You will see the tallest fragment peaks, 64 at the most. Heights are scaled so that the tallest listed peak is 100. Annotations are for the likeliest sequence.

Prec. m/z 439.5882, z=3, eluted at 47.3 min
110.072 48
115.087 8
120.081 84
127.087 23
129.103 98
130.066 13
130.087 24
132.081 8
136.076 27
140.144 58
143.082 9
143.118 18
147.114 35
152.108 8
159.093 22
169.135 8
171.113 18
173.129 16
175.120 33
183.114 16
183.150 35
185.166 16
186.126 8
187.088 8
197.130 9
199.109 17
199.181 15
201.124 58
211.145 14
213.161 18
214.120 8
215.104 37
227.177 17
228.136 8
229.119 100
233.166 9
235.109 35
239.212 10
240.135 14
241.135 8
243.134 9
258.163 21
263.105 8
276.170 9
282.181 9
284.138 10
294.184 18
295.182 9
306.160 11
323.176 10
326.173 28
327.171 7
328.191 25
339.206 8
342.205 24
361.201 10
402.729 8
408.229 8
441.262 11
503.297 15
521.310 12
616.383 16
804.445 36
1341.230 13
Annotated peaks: 120.081 (immonium F); 129.103 (y1-H2O); 130.087 (y1-NH3); 147.114 (y1); 159.093 (immonium W); 258.163 (a2); 276.170 (y2-H2O); 294.184 (y2); 402.729 (y6^2); 408.229 (y3); 503.297 (b8-H2O^2); 521.310 (y4); 804.445 (y6)
Proposed sequence: VWVKPWLNFK
Confidence: 0.99
Could also be: none in contention
Molecular formula: C68H97N15O12; Precursor mass error: -1.0 ppm; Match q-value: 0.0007

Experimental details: Proteins were cut into peptides with trypsin. Fragmentation mode: HCD.